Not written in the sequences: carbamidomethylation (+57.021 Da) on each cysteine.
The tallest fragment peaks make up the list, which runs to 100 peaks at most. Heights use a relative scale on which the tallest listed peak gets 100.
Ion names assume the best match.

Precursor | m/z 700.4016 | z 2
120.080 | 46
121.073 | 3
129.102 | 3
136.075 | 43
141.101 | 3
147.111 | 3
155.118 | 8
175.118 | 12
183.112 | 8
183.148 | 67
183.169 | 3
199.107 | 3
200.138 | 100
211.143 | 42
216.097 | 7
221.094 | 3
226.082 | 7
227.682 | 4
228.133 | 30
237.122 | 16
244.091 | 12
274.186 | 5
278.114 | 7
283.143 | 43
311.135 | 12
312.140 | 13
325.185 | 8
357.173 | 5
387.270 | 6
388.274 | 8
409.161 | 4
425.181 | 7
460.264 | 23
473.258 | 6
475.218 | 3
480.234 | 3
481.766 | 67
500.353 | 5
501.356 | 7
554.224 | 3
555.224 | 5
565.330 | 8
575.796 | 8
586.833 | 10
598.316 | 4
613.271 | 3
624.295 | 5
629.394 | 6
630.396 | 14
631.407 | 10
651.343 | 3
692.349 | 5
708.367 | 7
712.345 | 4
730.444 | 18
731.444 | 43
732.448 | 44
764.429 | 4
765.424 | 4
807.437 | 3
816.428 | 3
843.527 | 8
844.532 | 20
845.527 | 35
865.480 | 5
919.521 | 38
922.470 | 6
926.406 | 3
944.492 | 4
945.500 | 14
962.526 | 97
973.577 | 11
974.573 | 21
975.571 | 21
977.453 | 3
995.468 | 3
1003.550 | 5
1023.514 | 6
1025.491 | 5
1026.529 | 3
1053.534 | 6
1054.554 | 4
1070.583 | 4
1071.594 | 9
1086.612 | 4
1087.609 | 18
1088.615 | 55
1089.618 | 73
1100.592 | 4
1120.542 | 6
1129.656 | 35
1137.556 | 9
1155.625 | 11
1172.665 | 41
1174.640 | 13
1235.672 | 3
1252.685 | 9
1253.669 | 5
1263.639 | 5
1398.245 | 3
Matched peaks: 147.111 y1+ +K; 651.343 y5+; 764.429 y6+ +L; 865.480 y7+ +T; 962.526 y8+ +P; 481.766 y8++; 1172.665 y10+ +PI; 586.833 y10++; 228.133 b2+ +NI; 325.185 b3+ +P; 129.102 y1-H2O+; 945.500 y8-NH3+; 473.258 y8-NH3++; 1155.625 y10-NH3+; 731.444 b7-H2O+; 1235.672 b11-H2O+; 200.138 a2+; 598.316 PTLK[Carbamyl]D internal; 120.080 immonium F
Best candidate: NIPIPTLK[Carbamyl]DFAK 0.85 or something unlisted 0.15
Chemical formula: C65H106N16O18
Bonds covered: 7 of 11
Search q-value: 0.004
Neutral mass: 1398.789 Da
Order taken from the database: N1-I2, K8-A11

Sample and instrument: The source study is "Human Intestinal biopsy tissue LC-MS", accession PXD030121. The sample under study is from Homo sapiens. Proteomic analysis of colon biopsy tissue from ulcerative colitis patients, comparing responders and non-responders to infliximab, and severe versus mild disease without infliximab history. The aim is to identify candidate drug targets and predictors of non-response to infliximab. Recorded for this sample: material: colon biopsy tissue; clinical group: severe ulcerative colitis; treatment: none (no infliximab history). Digestion enzyme: trypsin. Fragment spectra were generated by HCD and measured on Orbitrap Exploris 480.